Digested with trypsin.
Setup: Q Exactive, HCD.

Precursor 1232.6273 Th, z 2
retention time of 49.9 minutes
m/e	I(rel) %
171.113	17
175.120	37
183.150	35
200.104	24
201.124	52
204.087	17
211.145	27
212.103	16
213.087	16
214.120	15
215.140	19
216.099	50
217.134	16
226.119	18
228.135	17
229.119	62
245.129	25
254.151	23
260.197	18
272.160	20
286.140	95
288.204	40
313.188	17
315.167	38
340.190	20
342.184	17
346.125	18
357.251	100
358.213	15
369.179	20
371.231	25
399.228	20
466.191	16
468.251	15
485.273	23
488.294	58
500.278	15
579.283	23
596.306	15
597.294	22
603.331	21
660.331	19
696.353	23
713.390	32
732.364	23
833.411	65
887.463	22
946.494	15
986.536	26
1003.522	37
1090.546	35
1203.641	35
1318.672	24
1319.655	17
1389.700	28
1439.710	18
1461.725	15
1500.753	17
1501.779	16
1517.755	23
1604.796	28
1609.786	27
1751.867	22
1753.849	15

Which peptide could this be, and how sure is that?
DLGITNVFSGAADLSGITEDMPLK
Conf.: 99%

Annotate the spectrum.
y3 = 357.251 | b3 = 286.140 | y7 = 833.411 | b2 = 229.119 | y4 = 488.294 | a2 = 201.124 | int TN = 216.099 | int TNV = 315.167 | y9 = 1003.522 | int PL-CO = 183.150 | y10 = 1090.546 | y11 = 1203.641 | b7 = 713.390 | y16 = 1604.796 | y13 = 1389.700 | int PL = 211.145 | a4 = 371.231 | y12 = 1318.672 | int GAA = 200.104 | y15 = 1517.755 | y6 = 732.364 | b7-NH3 = 696.353 | int GIT-H2O = 254.151 | b6-NH3 = 597.294 | y17 = 1751.867 | y5 = 603.331 | int GIT = 272.160 | b4 = 399.228 | int IT = 215.140 | y2 = 260.197 | int TED = 346.125 | int MPL = 342.184 | b16-H2O = 1500.753 | int LG = 171.113 | b5 = 500.278 | b6-H2O = 596.306 | y8 = 946.494 | int NV = 214.120 | b15 = 1461.725

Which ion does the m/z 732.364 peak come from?
mz=732.364; ion=y6; description=the last 6 residues (EDMPLK), charge 1+

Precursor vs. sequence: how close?
+8.0 ppm, based on a calculated m/z of 1232.6174.

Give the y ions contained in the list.
y2, y3, y4, y5, y6, y7, y8, y9, y10, y11, y12, y13, y15, y16 and y17.

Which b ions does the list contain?
b2, b3, b4, b5, b7 and b15.